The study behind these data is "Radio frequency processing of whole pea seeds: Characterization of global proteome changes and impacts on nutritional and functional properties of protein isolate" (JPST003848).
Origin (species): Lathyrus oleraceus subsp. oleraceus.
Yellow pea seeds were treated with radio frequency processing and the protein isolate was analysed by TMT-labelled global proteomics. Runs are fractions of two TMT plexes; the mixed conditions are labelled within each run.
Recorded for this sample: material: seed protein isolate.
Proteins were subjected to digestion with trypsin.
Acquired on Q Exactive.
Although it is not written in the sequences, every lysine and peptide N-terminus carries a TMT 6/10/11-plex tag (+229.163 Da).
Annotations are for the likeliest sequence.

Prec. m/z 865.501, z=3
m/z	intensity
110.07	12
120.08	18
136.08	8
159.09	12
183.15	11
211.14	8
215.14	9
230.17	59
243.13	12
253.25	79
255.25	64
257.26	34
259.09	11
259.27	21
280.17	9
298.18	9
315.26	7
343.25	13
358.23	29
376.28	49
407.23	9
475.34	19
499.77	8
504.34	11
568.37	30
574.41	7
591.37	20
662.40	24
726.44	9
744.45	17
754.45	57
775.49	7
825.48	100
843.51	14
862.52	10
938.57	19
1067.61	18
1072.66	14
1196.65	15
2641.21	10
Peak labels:
159.09: immonium W
183.15: PL-CO internal
211.14: PL internal
215.14: IE-CO internal
230.17: whole tag
243.13: IE internal
259.09: EE internal
280.17: PLS-H2O internal
298.18: PLS internal
358.23: b1
376.28: y1
504.34: y2
568.37: b3
591.37: y3
662.40: y4
754.45: b4
775.49: y5
825.48: b5
862.52: y6
938.57: b6
1067.61: b7
1072.66: y8
1196.65: b8
Likeliest peptide: QPLWAIEELVNPLSLASQK
Estimated confidence: very strong, 99%
Modified residues: only the fixed ones | Calculated monoisotopic mass: 2593.4885 Da | Intensity explained: 61% | Bond coverage: 14 of 18 | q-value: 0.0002 | Protein match: RINT1-like protein MAG2 (KIW84_034513, A0A9D4Y0I8) | Protein's organism: Pisum sativum